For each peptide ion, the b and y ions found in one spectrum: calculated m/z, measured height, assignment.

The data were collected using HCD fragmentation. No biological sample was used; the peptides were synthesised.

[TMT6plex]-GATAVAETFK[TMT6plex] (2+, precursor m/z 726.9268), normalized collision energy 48
287.19 719 b1
358.23 739 b2
376.28 460 y1
459.28 919 b3
523.34 160 y2
530.31 999 b4
624.39 120 y3
629.38 380 b5
700.42 190 b6
753.43 30 y4
824.47 50 y5
829.46 120 b7
923.54 20 y6
930.51 20 b8
994.58 10 y7

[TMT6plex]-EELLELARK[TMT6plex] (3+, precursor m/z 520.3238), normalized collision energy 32
358.75 659 y4++
359.21 40 b1
376.28 220 y1
479.82 40 y6++
488.26 150 b2
536.36 180 y7++
592.35 140 b8++
600.88 170 y8++
601.34 999 b3
714.42 240 b4
843.47 519 b5
956.55 60 b6

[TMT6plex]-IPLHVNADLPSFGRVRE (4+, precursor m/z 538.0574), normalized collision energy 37
148.06 20 y1
304.16 10 y2
343.25 280 b1
345.73 460 b4++
382.21 10 y6++
395.26 30 b5++
403.23 10 y3
440.31 70 b2
452.28 70 b6++
474.26 130 y8++
487.80 30 b7++
530.80 659 y9++
532.95 80 y14+++
545.32 170 b8++
553.39 999 b3
588.31 120 y10++
601.86 30 b9++
602.99 20 y16+++
623.83 130 y11++
680.85 689 y12++
690.45 120 b4
730.39 400 y13++
798.92 50 y14++
850.45 20 y7
947.51 40 y8

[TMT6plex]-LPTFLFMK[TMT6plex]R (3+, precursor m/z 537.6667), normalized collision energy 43
175.12 549 y1
266.69 40 y2++
332.21 50 y3++
343.25 999 b1
405.75 50 y4++
440.31 30 b2
462.29 40 y5++
532.38 30 y2
535.82 70 y6++
541.35 330 b3
586.35 70 y7++
634.87 969 y8++
663.42 40 y3
688.42 280 b4
718.94 60 b8++
801.51 110 b5
810.49 70 y4
923.57 50 y5
948.58 30 b6
1070.64 30 y6
1079.62 10 b7
1171.69 30 y7
1268.74 40 y8

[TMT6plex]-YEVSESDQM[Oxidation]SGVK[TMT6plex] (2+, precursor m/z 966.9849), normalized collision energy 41
376.28 569 y1
393.23 440 b1
475.34 120 y2
522.28 999 b2
532.37 340 y3
619.40 260 y4
621.34 340 b3
708.38 220 b4
837.42 190 b5
924.45 80 b6
1039.48 360 b7
1167.54 90 b8

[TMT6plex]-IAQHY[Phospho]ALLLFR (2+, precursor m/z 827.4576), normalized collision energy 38
175.12 799 y1
322.19 290 y2
343.25 859 b1
414.29 569 b2
435.27 290 y3
461.72 430 b5++
497.24 999 b6++
542.35 430 b3
548.36 180 y4
553.78 689 b7++
556.79 60 y8++
610.33 150 b8++
656.33 70 y10++
661.44 100 y5
666.87 30 b9++
679.41 200 b4
732.48 140 y6
922.44 140 b5
975.51 130 y7
993.48 160 b6
1106.56 150 b7
1112.57 180 y8
1219.64 110 b8
1311.66 230 y10
1332.73 50 b9
1479.80 110 b10

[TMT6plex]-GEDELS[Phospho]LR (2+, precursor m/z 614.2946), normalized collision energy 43
175.12 999 y1
287.19 110 b1
288.20 180 y2
416.23 150 b2
531.26 769 b3
660.30 390 b4
773.39 100 b5